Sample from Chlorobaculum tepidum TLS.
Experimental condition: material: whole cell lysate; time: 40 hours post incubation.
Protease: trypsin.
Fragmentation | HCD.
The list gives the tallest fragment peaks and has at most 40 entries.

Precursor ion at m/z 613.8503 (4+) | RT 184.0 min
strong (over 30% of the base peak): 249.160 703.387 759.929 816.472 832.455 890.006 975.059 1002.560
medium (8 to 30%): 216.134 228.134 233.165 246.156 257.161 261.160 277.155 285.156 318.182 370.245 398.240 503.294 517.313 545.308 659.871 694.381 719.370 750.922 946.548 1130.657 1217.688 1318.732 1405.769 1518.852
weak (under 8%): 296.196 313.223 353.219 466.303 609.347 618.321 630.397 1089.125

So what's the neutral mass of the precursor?
2451.372 Da, calculated as (m/z − 1.00728) × 4.

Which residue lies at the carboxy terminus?
Arginine (R)

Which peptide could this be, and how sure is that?
YLGGLGLFILSTSKGILTDKEAR - near certain

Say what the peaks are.
ion	m/z
int. SK	216.134
int. LGG	228.134
int. LF-28	233.165
y2	246.156
a2	249.160
int. LF	261.160
b2	277.155
int. GGLG	285.156
int. GLF	318.182
y4	503.294
y11(2+)	609.347
y5	618.321
y12(2+)	659.871
y13-18(2+)	694.381
y13(2+)	703.387
y6	719.370
y14-18(2+)	750.922
y14(2+)	759.929
y15(2+)	816.472
y7	832.455
y16(2+)	890.006
y17(2+)	946.548
y18(2+)	975.059
y9	1002.560
y10	1130.657
y11	1217.688
y12	1318.732
y13	1405.769
y14	1518.852

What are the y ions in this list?
y2, y4, y5, y6, y7, y9, y10, y11, y12, y13, y14, y15, y16, y17 and y18.

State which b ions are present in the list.
b2.

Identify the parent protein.
Small ribosomal subunit protein uS8 (rpsH, P59031), residues 96 to 118.

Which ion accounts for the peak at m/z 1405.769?
The annotation at m/z 1405.769 is y13, which stands for the last 13 residues (STSKGILTDKEAR), charge 1+.